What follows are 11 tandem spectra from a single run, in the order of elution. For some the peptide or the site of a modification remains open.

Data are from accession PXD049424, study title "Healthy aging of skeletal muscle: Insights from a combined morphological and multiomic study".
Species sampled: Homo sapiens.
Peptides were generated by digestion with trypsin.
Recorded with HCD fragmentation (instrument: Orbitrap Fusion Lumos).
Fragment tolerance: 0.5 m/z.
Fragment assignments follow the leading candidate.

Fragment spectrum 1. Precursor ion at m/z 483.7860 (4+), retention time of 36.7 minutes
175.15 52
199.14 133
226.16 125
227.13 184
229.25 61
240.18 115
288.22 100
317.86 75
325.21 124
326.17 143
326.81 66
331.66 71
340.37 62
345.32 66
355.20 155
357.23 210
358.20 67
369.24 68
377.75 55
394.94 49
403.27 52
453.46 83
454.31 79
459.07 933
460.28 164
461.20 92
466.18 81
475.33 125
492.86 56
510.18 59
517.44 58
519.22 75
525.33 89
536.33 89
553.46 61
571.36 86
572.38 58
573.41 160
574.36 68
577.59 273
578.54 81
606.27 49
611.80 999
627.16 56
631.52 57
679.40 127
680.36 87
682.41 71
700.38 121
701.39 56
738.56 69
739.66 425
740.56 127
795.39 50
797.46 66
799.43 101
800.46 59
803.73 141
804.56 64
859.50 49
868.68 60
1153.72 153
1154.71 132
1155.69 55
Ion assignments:
- b3, 326.17
- y3, 357.23
- y3 13C, 358.20
- y14^3, 536.33
- y5, 571.36
- y10^2, 577.59
- y16^3, 611.80
- y11^2, 627.16
- b6, 679.40
- y6, 700.38
- y6 13C, 701.39
- y13^2, 739.66
- y7, 799.43
- y7 13C, 800.46
- y14^2, 803.73
- y10, 1153.72
- y10 13C, 1154.71
Possible peptides:
1. VPEKPQVPEKVELTPLK isolated at M+1: 0.99
PTMs: none; Formula: C89H151N21O26; Protein match: Titin (TTN, Q8WZ42)

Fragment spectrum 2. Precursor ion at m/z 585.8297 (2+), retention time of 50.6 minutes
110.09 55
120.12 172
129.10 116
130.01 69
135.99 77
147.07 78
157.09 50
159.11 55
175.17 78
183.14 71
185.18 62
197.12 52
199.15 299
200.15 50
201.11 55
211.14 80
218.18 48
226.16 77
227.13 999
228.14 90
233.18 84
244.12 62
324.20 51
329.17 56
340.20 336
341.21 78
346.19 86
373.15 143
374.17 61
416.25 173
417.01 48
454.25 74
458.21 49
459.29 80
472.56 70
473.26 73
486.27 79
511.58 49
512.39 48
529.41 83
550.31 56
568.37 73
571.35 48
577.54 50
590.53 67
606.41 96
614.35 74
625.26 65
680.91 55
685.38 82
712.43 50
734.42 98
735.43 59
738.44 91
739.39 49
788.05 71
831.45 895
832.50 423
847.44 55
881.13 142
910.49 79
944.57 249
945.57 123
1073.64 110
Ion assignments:
- imm(F), 120.12
- y1-H2O, 129.10
- y1, 147.07
- a2, 199.15
- y2-NH3, 201.11
- y2, 218.18
- b2, 227.13
- y3-NH3, 329.17
- b3, 340.20
- y3, 346.19
- y7^2, 416.25
- y4, 459.29
- y5, 606.41
- b6, 712.43
- y6, 734.42
- y6 13C, 735.43
- y7, 831.45
- y7 13C, 832.50
- y8, 944.57
- y8 13C, 945.57
- y9, 1073.64
Possible peptides:
1. PELPQFIQAK: 0.99
PTMs: none; Formula: C55H87N13O15; Protein match: Nebulin (NEB, P20929); Specificity: one end was not made by the enzyme

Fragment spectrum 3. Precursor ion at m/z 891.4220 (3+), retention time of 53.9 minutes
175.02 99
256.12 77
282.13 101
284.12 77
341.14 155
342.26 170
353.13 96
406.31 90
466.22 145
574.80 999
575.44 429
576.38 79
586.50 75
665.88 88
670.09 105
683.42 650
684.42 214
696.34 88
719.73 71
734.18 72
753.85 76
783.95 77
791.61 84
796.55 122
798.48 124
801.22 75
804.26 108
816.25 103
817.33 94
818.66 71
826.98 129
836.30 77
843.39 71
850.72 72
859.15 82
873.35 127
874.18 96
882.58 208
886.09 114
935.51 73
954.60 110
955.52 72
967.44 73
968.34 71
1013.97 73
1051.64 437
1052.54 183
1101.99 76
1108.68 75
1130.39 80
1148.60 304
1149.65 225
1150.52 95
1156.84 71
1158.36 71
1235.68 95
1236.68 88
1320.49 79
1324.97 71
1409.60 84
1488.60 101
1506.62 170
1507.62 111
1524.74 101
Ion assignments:
- y1, 175.02
- b4-H2O, 341.14
- y7^2, 342.26
- y12^2, 574.80
- y6, 586.50
- b12^2, 670.09
- y7, 683.42
- y7 13C, 684.42
- b14-H2O^2, 753.85
- y8, 796.55
- b8, 836.30
- parent-H3PO4^3, 859.15
- y10, 954.60
- y10 13C, 955.52
- y11, 1051.64
- y11 13C, 1052.54
- y22-H3PO4^2, 1108.68
- y12, 1148.60
- y12 13C, 1149.65
- y13, 1235.68
- b12-H2O, 1320.49
- b14-H2O, 1506.62
- b14-H2O 13C, 1507.62
- b14, 1524.74
Possible peptides:
1. EAGTT(ph)PAKDEEEVSPPSALPPGLGSR: 0.90
2. EAGT(ph)TPAKDEEEVSPPSALPPGLGSR: 0.10
Same sequence; the site is what is uncertain.
PTMs: phosphorylation on T5; Formula: C110H179N30O45P

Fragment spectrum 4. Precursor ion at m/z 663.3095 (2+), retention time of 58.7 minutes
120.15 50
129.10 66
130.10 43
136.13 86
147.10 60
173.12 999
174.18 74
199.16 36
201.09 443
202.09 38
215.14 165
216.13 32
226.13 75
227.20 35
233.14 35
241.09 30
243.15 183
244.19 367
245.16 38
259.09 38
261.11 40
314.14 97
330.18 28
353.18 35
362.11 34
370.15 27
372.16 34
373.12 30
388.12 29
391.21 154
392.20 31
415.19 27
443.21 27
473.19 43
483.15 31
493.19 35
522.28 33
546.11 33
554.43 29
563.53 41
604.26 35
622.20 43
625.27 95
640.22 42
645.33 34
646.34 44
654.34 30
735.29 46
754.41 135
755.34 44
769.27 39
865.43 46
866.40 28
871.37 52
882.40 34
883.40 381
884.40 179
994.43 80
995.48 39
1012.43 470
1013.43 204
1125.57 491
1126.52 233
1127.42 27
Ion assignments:
- imm(F), 120.15
- y1-H2O, 129.10
- y1, 147.10
- a2, 173.12
- b2, 201.09
- y2-H2O, 226.13
- y2, 244.19
- b3, 314.14
- y3, 391.21
- y3 13C, 392.20
- a4, 415.19
- b4, 443.21
- y4, 522.28
- y5, 625.27
- parent-H2O^2, 654.34
- y6, 754.41
- y6 13C, 755.34
- y7-H2O, 865.43
- y7, 883.40
- y7 13C, 884.40
- y8-H2O, 994.43
- y8, 1012.43
- y8 13C, 1013.43
- y9, 1125.57
- y9 13C, 1126.52
Possible peptides:
1. SILEEECMFPK: 0.90

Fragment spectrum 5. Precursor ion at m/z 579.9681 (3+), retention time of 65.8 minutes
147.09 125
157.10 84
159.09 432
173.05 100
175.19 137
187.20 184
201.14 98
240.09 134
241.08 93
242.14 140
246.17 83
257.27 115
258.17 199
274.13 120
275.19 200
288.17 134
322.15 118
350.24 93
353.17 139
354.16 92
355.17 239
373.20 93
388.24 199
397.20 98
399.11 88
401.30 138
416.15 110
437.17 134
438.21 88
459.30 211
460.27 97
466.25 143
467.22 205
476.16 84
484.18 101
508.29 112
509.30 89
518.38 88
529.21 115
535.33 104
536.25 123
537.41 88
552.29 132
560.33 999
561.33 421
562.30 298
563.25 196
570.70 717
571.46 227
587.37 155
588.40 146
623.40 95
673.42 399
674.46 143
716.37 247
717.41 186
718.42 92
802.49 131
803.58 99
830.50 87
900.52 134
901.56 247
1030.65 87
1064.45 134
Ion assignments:
- y1, 147.09
- imm(W), 159.09
- b2 or b3^2, 187.20
- y2-NH3, 258.17
- y2, 275.19
- b3-H2O, 355.17
- b3, 373.20
- y3, 388.24
- y4, 459.30
- a4, 508.29
- b4, 536.25
- y5, 560.33
- y5 13C, 561.33
- y6, 673.42
- y6 13C, 674.46
- y7, 802.49
- b9, 1064.45
Possible peptides:
1. VSWYLDGNEITAIQK isolated at M+1: 0.99
PTMs: none; Formula: C79H121N19O25; Protein match: Titin (TTN, Q8WZ42)

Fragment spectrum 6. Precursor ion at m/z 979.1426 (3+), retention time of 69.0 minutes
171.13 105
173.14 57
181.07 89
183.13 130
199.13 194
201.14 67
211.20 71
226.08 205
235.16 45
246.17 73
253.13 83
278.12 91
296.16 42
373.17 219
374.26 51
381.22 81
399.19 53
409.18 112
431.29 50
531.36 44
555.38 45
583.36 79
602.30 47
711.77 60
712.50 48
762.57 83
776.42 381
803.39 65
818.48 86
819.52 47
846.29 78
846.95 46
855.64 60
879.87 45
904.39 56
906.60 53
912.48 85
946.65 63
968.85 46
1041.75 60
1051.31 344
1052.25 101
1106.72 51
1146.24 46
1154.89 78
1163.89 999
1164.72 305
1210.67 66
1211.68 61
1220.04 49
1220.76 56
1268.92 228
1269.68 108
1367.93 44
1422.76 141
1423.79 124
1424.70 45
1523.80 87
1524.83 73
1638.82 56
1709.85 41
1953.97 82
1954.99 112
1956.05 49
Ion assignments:
- a2, 173.14
- b2-H2O, 183.13
- b2, 201.14
- y2, 246.17
- b4-H2O, 381.22
- b4, 399.19
- y5, 531.36
- y10^2, 555.38
- y6, 602.30
- y13^2, 711.77
- y14^2, 762.57
- y21^3, 776.42
- y8, 818.48
- y8 13C, 819.52
- y16^2, 855.64
- y25^3, 912.48
- y9, 946.65
- y19^2, 1051.31
- y20-H2O^2, 1106.72
- y21^2, 1163.89
- y11, 1210.67
- y11 13C, 1211.68
- y22^2, 1220.76
- y23^2, 1268.92
- y13, 1422.76
- y13 13C, 1423.79
- y14, 1523.80
- y14 13C, 1524.83
- y15, 1638.82
- y16, 1709.85
- y18, 1953.97
- y18 13C, 1954.99
Possible peptides:
1. AEPTPLPQ(deam)FPFADTPDTYKSEAGVEVK: 0.75
2. AEPTPLPQFPFADTPDTYKSEAGVEVK isolated at M+1: 0.15
The 1 Da shift has two readings: isotope or deamidation.
Protein match: Titin (TTN, Q8WZ42)

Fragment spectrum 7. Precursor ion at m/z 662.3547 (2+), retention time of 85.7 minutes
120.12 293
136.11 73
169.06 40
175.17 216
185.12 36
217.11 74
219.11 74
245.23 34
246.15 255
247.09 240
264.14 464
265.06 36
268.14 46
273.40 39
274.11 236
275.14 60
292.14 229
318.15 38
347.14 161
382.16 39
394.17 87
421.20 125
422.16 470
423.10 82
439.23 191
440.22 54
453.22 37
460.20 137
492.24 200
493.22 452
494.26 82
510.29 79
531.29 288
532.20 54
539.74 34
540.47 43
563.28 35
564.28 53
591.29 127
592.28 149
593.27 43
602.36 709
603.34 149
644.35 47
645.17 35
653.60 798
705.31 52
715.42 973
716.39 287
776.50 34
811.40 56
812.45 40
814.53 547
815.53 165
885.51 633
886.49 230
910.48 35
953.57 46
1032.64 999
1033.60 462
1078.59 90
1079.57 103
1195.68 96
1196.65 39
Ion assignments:
- imm(F), 120.12
- imm(Y), 136.11
- y1, 175.17
- a2, 264.14
- b2-H2O, 274.11
- b2, 292.14
- y3, 347.14
- b3-H2O, 421.20
- b3-NH3, 422.16
- b3-NH3 13C, 423.10
- b3, 439.23
- b3 13C, 440.22
- y4, 460.20
- b4-H2O, 492.24
- b4-NH3, 493.22
- b4-NH3 13C, 494.26
- b4, 510.29
- y5, 531.29
- y5 13C, 532.20
- b5-H2O, 591.29
- b5-NH3, 592.28
- b5-NH3 13C, 593.27
- y6, 602.36
- y6 13C, 603.34
- parent-H2O^2, 653.60
- b6-NH3, 705.31
- y7, 715.42
- y7 13C, 716.39
- b7-NH3, 776.50
- y8, 814.53
- y8 13C, 815.53
- y9, 885.51
- y9 13C, 886.49
- y10, 1032.64
- y10 13C, 1033.60
- y11, 1195.68
- y11 13C, 1196.65
Possible peptides:
1. QYFAVIAAIGDR: 0.99
PTMs: none; Formula: C61H94N16O17; Protein match: Myosin-7 (MYH7, P12883); Specificity: one end was not made by the enzyme

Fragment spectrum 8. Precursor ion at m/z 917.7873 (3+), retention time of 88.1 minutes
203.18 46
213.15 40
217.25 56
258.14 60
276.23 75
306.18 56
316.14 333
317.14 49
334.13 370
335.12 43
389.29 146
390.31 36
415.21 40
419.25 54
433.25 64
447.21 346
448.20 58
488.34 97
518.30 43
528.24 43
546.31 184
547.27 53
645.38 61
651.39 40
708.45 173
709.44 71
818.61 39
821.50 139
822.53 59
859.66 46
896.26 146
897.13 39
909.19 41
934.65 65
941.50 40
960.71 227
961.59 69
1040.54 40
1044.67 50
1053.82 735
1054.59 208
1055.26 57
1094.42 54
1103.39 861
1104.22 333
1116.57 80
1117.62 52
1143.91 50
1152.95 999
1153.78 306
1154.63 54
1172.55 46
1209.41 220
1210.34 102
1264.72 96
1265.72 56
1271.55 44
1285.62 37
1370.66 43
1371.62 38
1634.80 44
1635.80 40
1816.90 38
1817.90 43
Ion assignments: -
Possible peptides: unknown

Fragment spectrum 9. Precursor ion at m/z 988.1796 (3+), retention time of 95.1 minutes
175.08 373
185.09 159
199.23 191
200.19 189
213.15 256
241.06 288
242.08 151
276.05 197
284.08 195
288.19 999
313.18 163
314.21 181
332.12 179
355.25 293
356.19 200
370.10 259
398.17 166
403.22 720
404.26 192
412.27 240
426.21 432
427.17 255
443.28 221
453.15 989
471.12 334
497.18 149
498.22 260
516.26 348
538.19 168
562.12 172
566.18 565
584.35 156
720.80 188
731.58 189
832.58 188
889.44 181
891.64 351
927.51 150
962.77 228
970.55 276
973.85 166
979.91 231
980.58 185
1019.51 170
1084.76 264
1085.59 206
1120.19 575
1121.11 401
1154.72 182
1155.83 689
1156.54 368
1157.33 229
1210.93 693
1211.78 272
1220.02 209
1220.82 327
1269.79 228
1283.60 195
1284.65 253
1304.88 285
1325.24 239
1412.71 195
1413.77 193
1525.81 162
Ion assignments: -
Possible peptides: no confident match

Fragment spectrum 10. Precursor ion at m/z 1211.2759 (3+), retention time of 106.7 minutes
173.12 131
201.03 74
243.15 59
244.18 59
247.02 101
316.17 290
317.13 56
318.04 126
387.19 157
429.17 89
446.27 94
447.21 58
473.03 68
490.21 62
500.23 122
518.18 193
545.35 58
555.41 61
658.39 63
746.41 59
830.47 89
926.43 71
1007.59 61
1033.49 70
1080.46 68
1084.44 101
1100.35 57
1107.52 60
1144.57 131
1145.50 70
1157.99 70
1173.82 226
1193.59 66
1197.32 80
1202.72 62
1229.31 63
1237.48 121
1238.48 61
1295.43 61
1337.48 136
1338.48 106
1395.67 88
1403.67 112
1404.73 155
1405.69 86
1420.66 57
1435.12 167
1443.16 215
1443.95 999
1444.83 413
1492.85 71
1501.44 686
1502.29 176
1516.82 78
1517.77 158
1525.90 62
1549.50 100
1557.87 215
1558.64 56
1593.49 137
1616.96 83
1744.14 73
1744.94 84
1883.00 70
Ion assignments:
- a2 or y3^2, 173.12
- b2, 201.03
- b3, 316.17
- b4-H2O or y4-NH3, 429.17
- y4, 446.27
- a5, 490.21
- b5-H2O, 500.23
- b5, 518.18
- y5, 545.35
- y6, 658.39
- b7, 746.41
- y8, 830.47
- y31^3, 1144.57
- y22^2, 1237.48
- y24^2, 1337.48
- y25^2, 1395.67
- y13, 1404.73
- y13 13C, 1405.69
- y26-H2O^2 or y26-NH3^2, 1435.12
- b26-H2O^2, 1443.16
- y26^2, 1443.95
- y27^2, 1501.44
- y14, 1517.77
- y28^2, 1557.87
- y29^2, 1593.49
- y15, 1616.96
Possible peptides:
1. SLDMAIDPDSLTYTVQHQVLGSDQ(deam)WTALVTGLR: 0.70
2. SLDMAIDPDSLTYTVQHQ(deam)VLGSDQWTALVTGLR: 0.10
Same sequence; the site is what is uncertain.

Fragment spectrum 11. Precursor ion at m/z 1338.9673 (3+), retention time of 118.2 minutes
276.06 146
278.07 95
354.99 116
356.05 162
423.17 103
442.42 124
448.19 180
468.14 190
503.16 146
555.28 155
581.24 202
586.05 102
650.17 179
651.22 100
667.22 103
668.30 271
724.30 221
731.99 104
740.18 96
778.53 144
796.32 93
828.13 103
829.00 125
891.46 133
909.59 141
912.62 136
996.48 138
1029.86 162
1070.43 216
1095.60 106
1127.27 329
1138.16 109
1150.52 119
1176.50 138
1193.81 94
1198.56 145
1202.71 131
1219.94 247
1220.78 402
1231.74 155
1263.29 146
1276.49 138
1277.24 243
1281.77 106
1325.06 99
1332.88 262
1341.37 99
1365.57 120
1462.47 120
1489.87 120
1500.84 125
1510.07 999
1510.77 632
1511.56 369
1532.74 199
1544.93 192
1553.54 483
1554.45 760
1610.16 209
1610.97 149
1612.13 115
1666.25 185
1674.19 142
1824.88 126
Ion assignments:
- y2, 278.07
- b3-H2O, 356.05
- y4, 448.19
- b4-H2O, 503.16
- b5-H2O, 650.17
- b5-H2O 13C, 651.22
- b5, 668.30
- y6, 724.30
- b6, 796.32
- y16^2, 912.62
- b8, 996.48
- y19^2, 1070.43
- y20^2, 1127.27
- y21^2, 1176.50
- y22^2, 1219.94
- y23^2, 1276.49
- y27^2, 1510.07
- y28-H2O^2, 1544.93
- y28^2, 1553.54
- y29^2, 1610.16
- y30^2, 1674.19
Possible peptides:
1. EEDFM(ox)QLSPQELISVISNDSLN(deam)VEKEEAVFEAVMK: 0.65
2. EEDFM(ox)QLSPQELISVISN(deam)DSLNVEKEEAVFEAVMK: 0.15
Same sequence; the site is what is uncertain.